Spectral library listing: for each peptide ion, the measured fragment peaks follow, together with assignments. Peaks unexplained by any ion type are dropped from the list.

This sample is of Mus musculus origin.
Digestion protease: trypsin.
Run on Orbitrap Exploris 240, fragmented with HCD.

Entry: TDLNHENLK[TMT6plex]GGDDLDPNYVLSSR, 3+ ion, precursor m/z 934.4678
m/z 1507.701 intensité 336 y14
m/z 1278.629 intensité 290 y11
m/z 1180.099 intensité 300 y19^2 iso1
m/z 1179.594 intensité 164 y19^2
m/z 1163.605 intensité 318 y10
m/z 1111.067 intensité 443 y18^2
m/z 1102.061 intensité 121 y18-H2O^2
m/z 1050.521 intensité 236 y9
m/z 1046.546 intensité 429 y17^2
m/z 1038.035 intensité 104 y17-NH3^2
m/z 989.524 intensité 189 y16^2
m/z 925.441 intensité 199 b15-NH3^2
m/z 918.468 intensité 199 y8-NH3
m/z 917.487 intensité 169 y8-H2O
m/z 838.439 intensité 181 y7
m/z 824.352 intensité 162 b7
m/z 819.898 intensité 218 b13^2
m/z 811.387 intensité 136 b13-NH3^2
m/z 762.385 intensité 107 b12^2
m/z 724.397 intensité 216 y6
m/z 714.433 intensité 119 ENLK[TMT6plex] internal
m/z 710.309 intensité 269 b6
m/z 647.850 intensité 207 b9^2
m/z 639.338 intensité 111 b9-NH3^2
m/z 581.266 intensité 321 b5
m/z 561.334 intensité 213 y5
m/z 553.272 intensité 439 a5
m/z 474.233 intensité 149 PNYV internal
m/z 462.266 intensité 333 y4
m/z 444.208 intensité 106 b4
m/z 381.152 intensité 178 NHE internal
m/z 375.165 intensité 208 PNY internal
m/z 365.193 intensité 101 LNH internal
m/z 349.183 intensité 208 y3
m/z 330.166 intensité 157 b3
m/z 267.108 intensité 176 HE internal
m/z 262.150 intensité 113 y2
m/z 252.109 intensité 196 NH internal
m/z 230.170 intensité 391 intact tag
m/z 217.081 intensité 526 b2
m/z 212.103 intensité 179 PN internal
m/z 189.087 intensité 138 a2
m/z 175.119 intensité 301 y1
m/z 136.075 intensité 184 imm Y
m/z 110.071 intensité 1000 imm H
How sure: 99%